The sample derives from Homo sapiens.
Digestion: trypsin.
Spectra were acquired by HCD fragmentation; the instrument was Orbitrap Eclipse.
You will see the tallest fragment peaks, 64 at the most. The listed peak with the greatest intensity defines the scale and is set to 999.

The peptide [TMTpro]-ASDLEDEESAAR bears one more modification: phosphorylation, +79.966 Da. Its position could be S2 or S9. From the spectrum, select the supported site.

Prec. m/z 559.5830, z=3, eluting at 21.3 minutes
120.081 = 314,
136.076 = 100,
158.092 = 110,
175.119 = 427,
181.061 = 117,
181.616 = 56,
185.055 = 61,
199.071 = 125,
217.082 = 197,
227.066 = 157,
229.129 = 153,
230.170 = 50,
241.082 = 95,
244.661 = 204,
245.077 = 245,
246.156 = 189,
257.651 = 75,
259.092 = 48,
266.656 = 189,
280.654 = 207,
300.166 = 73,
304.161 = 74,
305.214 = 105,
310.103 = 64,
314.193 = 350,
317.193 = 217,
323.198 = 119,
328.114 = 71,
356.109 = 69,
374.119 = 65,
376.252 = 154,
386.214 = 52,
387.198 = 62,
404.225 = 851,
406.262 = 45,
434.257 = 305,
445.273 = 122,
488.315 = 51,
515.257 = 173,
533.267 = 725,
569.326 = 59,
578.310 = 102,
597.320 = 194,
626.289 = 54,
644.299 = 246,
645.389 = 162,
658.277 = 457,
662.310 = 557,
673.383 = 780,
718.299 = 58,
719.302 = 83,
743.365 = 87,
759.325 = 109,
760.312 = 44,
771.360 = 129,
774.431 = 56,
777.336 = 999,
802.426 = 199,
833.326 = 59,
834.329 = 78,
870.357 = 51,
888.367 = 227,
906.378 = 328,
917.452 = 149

Answer: S2 ([TMTpro]-AS[Phospho]DLEDEESAAR). Looking at y4 at 404.225, y5 at 533.267 and y7 at 777.336, the match is with S2, not with S9.

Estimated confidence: very strong
Matched peaks: 158.092: y1-NH3, 175.119: y1, 199.071: int(ES-H2O), 217.082: int(ES), 227.066: int(ED-H2O), 229.129: y2-NH3, 241.082: int(EE-H2O), 245.077: int(ED), 246.156: y2, 259.092: int(EE), 300.166: y3-NH3, 305.214: cleaved tag, 317.193: y3, 356.109: int(EDE-H2O), 374.119: int(EDE), 376.252: b1, 386.214: y4-H2O, 387.198: y4-NH3, 404.225: y4, 445.273: b2-H3PO4, 515.257: a2, 533.267: y5, 644.299: y6-H2O, 658.277: b3, 662.310: y6, 673.383: b4-H3PO4, 743.365: a4, 759.325: y7-H2O, 760.312: y7-NH3, 771.360: b4, 777.336: y7, 802.426: b5-H3PO4, 888.367: y8-H2O, 906.378: y8, 917.452: b6-H3PO4